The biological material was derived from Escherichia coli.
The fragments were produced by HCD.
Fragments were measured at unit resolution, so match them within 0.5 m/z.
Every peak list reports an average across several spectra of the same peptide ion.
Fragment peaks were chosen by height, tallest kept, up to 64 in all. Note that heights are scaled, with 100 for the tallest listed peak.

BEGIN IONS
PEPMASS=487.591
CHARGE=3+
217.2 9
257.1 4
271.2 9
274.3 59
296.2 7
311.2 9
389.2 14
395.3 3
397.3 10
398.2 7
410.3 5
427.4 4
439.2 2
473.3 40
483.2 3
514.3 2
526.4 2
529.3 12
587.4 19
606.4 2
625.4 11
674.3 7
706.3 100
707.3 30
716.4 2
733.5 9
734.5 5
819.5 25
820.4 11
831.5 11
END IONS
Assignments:
- 274.3: y_2 +VR
- 389.2: y_3 +D
- 706.3: y_6 +DSD
- 819.5: y_7 +L
- 410.3: y_7^2
- 529.3: b_5
- 257.1: y_2-17
- 397.3: b_4-18
- 625.4: b_6-17
- 707.3: y_6 13C
- 820.4: y_7 13C
Plausible peptides:
1) TVLTNLLDSDDVR	99%
PTMs: none
Elemental formula: C61H105N17O24
Monoisotopic mass: 1459.7518 Da
Matched intensity: 65%
Protein match: 3-phosphoshikimate 1-carboxyvinyltransferase (aroA, P0A6D3)
Residues: 39-51
Organism: Escherichia coli
Stretches of unproven order: T1-N5, D8-D10, V12-R13